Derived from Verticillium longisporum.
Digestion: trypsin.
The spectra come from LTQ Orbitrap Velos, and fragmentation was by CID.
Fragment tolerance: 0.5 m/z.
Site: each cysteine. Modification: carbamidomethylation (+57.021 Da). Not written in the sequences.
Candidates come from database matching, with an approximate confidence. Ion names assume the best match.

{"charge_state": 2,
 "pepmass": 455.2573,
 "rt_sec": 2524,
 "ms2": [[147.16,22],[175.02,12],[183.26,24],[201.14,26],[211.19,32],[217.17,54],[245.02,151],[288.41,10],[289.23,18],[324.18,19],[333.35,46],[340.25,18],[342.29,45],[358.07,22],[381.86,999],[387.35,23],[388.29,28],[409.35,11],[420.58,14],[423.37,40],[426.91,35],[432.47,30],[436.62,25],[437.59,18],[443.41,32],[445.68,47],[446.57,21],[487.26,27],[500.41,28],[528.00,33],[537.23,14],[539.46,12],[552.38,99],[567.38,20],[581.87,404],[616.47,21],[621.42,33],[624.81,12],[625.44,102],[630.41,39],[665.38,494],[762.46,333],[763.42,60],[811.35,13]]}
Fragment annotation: y1 at 147.16, a2 at 217.17, b2 at 245.02, y5++ at 333.35, b3-H2O at 340.25, y6++ at 381.86, y3 at 423.37, b4 at 487.26, y4 at 552.38, y5 at 665.38, y6 at 762.46, b6 at 763.42
Peptide matches:
1. FPLEYLK: confident, 99%
Mass error: -0.8 ppm; Bond coverage: 5 of 6; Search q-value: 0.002; Measured neutral mass: 908.500 Da; Peptide ends: one end was not made by the enzyme; Residues the ladder does not order: Y5-L6